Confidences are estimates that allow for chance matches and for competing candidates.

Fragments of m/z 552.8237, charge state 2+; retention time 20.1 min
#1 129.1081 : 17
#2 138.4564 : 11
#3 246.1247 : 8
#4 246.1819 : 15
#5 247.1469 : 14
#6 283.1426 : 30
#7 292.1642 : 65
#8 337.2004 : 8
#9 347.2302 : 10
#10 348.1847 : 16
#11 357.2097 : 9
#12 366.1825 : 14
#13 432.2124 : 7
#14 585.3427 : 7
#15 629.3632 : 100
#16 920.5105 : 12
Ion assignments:
246.1819,y2+
347.2302,y3+
629.3632,y6+
920.5105,y8+
283.1426,PGQ internal
292.1642,YK internal
First choice: AIYKPGQTVK, 0.85; another sequence or form, 0.15
Formula: C51H85N13O14; Bonds covered: 4 of 9; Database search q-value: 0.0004; Stretches of unproven order: A1-I2, Y3-K4, P5-Q7, V9-K10

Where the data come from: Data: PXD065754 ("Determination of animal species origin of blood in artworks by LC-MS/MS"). Recorded for this sample: extract: tryptic peptide digest. Proteolysis was carried out with trypsin. The measurements were made on timsTOF HT.